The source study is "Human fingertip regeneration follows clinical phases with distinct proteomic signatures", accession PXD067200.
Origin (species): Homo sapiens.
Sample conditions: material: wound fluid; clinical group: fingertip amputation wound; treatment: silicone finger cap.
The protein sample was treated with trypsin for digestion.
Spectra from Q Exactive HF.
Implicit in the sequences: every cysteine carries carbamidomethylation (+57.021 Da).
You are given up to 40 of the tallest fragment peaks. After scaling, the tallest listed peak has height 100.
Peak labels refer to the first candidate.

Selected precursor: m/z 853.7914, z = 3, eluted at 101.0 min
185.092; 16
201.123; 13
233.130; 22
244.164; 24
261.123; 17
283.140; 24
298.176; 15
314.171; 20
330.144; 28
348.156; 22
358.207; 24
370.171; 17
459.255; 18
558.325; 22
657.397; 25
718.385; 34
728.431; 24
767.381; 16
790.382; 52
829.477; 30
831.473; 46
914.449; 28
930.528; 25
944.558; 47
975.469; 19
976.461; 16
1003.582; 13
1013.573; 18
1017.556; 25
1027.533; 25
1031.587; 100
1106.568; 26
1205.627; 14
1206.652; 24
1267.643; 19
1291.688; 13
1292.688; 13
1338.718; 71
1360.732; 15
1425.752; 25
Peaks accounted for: -
Putative peptide: unidentified
Measured neutral mass: 2558.352 Da